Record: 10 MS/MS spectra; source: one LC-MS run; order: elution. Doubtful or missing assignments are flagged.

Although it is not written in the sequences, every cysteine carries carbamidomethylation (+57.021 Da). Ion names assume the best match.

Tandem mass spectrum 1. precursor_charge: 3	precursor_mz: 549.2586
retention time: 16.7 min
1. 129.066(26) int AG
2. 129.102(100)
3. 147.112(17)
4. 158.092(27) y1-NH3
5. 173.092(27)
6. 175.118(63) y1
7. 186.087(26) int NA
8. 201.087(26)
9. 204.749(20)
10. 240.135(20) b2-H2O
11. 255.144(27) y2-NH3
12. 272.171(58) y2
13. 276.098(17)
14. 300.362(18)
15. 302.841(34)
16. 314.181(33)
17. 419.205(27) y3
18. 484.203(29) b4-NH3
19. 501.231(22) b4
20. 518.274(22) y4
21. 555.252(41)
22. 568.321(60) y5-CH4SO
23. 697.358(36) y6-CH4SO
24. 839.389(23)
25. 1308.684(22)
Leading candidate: KEENAGQQENVM(+15.99)PR (prob. 0.90)
Calculated mass: 1644.7526 Da; Mass error: +0.8 ppm; Protein's organism: Proteus mirabilis; Precursor neutral mass: 1644.754 Da

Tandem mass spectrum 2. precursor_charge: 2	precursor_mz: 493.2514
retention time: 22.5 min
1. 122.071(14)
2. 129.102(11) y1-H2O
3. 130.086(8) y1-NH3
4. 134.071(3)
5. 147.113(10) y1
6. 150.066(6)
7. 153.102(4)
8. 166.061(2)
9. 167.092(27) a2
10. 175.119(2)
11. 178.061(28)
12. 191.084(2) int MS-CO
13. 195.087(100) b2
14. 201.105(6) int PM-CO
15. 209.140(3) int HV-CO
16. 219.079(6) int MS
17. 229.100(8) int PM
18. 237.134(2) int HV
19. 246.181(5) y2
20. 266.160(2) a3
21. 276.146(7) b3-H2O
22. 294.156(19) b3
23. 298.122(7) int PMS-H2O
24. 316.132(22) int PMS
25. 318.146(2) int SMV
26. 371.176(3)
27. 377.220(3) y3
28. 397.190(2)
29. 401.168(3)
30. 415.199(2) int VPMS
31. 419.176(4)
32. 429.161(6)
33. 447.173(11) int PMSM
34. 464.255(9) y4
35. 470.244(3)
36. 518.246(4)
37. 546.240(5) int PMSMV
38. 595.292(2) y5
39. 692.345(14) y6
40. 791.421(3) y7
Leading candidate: GHVPMSMVK (prob. 0.99)
Calculated mass: 984.4885 Da; Mass error: -0.2 ppm; Protein's organism: Proteus mirabilis; Precursor neutral mass: 984.488 Da

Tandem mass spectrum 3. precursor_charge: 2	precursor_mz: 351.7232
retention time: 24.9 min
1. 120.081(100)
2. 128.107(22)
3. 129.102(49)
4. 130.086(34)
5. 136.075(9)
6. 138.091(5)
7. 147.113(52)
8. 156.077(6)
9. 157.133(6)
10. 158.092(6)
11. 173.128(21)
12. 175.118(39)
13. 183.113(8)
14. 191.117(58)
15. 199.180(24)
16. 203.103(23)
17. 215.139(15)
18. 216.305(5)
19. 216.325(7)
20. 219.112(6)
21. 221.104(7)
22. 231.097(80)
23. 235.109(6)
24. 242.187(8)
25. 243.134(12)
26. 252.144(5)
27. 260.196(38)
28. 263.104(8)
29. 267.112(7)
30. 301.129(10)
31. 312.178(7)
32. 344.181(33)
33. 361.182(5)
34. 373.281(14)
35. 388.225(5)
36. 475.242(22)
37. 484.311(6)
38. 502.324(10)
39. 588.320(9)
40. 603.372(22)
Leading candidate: unknown
Precursor neutral mass: 701.432 Da

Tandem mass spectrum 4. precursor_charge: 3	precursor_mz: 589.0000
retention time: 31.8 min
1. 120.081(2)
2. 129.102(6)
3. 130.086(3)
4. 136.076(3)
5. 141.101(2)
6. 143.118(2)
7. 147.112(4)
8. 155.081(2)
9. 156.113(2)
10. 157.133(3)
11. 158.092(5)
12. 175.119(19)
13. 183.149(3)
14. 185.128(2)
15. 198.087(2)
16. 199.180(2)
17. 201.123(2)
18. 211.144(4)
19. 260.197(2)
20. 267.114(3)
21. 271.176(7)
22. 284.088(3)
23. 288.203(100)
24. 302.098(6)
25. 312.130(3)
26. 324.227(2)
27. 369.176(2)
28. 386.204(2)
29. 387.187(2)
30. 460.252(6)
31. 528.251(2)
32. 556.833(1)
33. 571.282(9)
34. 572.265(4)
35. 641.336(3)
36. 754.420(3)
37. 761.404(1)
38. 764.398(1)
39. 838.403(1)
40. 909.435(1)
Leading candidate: unidentified
Precursor neutral mass: 1763.978 Da

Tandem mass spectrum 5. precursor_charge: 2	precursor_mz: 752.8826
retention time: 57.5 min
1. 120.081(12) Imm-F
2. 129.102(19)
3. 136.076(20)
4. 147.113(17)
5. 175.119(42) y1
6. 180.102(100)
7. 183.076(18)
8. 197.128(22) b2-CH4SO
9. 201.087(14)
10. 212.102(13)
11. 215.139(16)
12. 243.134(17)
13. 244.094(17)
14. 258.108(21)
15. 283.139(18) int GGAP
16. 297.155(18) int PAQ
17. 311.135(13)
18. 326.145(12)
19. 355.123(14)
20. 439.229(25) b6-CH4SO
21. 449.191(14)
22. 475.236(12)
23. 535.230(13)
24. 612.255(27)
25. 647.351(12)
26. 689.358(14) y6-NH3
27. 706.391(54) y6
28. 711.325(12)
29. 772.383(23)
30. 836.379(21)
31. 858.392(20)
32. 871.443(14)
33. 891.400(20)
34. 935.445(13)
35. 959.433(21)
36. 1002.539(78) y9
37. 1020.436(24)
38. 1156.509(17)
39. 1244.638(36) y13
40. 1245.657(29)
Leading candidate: LM(+15.99)GGGAPAQPLFSSR (prob. 0.90)
Calculated mass: 1503.7504 Da; Mass error: +0.2 ppm; Protein's organism: Proteus mirabilis; Precursor neutral mass: 1503.751 Da

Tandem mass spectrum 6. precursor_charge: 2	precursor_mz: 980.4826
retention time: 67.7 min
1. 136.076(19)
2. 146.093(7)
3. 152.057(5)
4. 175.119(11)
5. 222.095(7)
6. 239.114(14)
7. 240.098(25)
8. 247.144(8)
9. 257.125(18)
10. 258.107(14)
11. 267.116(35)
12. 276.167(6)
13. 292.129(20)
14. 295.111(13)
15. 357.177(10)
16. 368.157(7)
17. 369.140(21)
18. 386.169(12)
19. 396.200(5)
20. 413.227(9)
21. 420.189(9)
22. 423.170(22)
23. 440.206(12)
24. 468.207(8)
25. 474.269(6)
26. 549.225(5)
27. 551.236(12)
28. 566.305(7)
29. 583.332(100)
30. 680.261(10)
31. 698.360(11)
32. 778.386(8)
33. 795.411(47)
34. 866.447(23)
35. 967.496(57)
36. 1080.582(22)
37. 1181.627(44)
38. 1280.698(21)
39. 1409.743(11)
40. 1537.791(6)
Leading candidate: no reliable match
Precursor neutral mass: 1958.951 Da

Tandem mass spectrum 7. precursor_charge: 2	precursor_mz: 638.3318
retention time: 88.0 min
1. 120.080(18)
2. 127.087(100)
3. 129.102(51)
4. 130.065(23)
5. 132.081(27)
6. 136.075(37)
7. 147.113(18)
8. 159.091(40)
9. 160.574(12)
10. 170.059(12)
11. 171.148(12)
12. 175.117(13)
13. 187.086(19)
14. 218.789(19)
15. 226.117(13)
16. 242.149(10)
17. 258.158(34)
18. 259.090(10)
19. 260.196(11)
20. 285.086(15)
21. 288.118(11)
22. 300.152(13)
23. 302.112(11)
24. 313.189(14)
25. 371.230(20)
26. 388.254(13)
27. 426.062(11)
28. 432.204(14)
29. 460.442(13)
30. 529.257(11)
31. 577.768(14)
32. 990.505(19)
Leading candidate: unassigned
Precursor neutral mass: 1274.649 Da

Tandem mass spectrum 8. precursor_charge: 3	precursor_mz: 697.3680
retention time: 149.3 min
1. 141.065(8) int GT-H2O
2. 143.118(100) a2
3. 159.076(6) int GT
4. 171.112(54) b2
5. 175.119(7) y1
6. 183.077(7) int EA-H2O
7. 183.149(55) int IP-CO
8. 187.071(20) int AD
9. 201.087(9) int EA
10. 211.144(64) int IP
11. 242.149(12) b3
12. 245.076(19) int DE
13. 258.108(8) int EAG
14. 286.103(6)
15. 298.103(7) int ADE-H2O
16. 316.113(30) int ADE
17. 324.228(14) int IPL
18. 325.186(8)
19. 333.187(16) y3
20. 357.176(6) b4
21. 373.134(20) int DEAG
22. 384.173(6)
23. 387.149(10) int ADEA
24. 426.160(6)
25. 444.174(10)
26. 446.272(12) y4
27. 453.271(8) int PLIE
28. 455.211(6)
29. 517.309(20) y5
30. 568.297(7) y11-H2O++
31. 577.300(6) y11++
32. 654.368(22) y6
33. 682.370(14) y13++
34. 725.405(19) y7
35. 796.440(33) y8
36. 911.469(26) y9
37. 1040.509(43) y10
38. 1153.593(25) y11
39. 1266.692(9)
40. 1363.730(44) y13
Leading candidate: AVADEAGIPLIEDAAHAIGTR (prob. 0.99)
Calculated mass: 2089.0804 Da; Mass error: +0.9 ppm; Protein's organism: Proteus mirabilis; Precursor neutral mass: 2089.082 Da

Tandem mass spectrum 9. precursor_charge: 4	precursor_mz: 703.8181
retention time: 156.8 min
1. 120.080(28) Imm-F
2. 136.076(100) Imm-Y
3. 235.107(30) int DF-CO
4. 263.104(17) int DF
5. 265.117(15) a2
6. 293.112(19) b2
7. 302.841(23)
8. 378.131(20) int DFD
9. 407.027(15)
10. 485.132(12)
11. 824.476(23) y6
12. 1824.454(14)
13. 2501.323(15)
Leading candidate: YEDFDVPEEYREDWDKFNLFR (prob. 0.60)
Precursor neutral mass: 2811.243 Da

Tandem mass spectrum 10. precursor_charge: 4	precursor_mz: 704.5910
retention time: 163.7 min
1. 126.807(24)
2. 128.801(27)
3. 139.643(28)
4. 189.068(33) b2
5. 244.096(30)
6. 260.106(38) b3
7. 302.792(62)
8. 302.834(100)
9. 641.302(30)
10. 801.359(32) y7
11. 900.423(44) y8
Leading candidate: MGAMATINQVLDQETAQLVAEEMGHK (prob. 0.60)
Precursor neutral mass: 2814.335 Da

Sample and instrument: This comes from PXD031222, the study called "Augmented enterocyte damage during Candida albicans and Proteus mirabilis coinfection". Organisms in this study: Candida albicans and Proteus mirabilis HI4320. Recorded for this sample: strain: HI4320; medium: KBM cell culture medium; treatment: none (unconditioned medium); time: 5 h. The peptides result from digestion with trypsin. The measurements were made on Q Exactive HF.